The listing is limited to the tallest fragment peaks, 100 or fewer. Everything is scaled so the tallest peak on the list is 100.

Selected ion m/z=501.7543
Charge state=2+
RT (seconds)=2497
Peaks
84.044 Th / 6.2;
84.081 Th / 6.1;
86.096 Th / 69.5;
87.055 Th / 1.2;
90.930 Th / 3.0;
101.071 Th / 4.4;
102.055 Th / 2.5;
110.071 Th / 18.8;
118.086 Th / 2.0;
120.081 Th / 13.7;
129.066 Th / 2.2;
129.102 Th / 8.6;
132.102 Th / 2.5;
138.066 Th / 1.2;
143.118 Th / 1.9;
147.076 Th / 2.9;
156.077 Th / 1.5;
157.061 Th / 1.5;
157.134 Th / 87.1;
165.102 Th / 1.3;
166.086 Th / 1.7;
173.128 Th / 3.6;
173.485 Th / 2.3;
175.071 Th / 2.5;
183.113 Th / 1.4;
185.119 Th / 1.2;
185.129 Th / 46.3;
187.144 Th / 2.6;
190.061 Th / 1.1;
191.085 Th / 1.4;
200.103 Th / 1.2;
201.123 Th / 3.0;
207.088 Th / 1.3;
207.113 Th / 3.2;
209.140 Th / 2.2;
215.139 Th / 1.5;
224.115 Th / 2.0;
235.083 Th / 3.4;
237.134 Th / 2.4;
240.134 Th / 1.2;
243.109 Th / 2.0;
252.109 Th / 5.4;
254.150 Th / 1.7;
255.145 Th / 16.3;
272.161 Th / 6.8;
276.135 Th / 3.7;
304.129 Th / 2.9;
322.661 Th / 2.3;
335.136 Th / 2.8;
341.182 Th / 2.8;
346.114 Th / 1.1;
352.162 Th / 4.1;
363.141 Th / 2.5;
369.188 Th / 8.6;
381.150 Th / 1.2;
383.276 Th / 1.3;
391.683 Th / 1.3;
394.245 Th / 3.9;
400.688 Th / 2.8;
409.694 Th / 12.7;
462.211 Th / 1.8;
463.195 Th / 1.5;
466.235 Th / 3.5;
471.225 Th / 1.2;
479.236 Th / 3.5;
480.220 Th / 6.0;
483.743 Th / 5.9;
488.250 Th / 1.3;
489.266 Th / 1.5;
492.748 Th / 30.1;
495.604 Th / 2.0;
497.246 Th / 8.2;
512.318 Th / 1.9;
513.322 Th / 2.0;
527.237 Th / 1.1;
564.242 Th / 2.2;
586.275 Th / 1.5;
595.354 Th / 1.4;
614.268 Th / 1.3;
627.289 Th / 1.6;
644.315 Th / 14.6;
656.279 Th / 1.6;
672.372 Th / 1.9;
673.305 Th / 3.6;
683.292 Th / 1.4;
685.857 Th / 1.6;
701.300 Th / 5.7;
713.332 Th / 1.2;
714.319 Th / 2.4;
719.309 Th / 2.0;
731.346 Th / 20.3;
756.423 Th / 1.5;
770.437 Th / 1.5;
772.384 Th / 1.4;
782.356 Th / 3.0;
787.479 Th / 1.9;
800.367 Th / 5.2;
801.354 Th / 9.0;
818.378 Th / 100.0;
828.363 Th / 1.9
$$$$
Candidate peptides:
#1 ALSSFQNHV: almost certain
Mods: none; Elemental formula: C44H67N13O14; Calculated monoisotopic mass: 1001.4930 Da; Precursor mass error: +1.0 ppm; Intensity explained: 81%; Cleavages seen: 8 of 8; Taxon: Homo sapiens; Precursor neutral mass: 1001.494 Da; Order not fixed by the main ion series: none
Matched peaks:
84.044 → imm Q-NH3
86.096 → imm L/I
87.055 → imm N
101.071 → imm Q
110.071 → imm H
118.086 → y1
120.081 → imm F
147.076 → int SS-CO
157.061 → int SS-H2O
157.134 → a2
173.128 → int LS-CO
175.071 → int SS
183.113 → int LS-H2O
185.129 → b2
201.123 → int LS
224.115 → int NH-CO
237.134 → y2-H2O
243.109 → int QN
252.109 → int NH
254.150 → b3-H2O
255.145 → y2
272.161 → b3
276.135 → int FQ
322.661 → y5++
341.182 → b4-H2O
352.162 → y3-NH3
369.188 → y3
400.688 → y7-H2O++
409.694 → y7++
466.235 → y8++
479.236 → y4-H2O
480.220 → y4-NH3
488.250 → b5-H2O
492.748 → precursor-H2O++
497.246 → y4
527.237 → int FQNH
627.289 → y5-NH3
644.315 → y5
713.332 → y6-H2O
714.319 → y6-NH3
731.346 → y6
800.367 → y7-H2O
801.354 → y7-NH3
818.378 → y7

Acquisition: Material from Homo sapiens was analysed. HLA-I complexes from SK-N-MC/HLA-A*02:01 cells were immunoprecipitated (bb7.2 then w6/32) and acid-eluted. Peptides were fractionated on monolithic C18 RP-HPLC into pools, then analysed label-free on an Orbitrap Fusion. Sample details: run type: fraction series; strain: SK-N-MC expressing HLA-A*02:01; material: cells; health: Ewing sarcoma; treatment: interferon gamma; dose: 100 IU/mL; time: 24 h; extract: HLA class I peptides (bb7.2 immunoprecipitation); fraction: 5. The spectra come from peptides that were not subjected to protease digestion. Instrument: Orbitrap Fusion (fragmentation by HCD).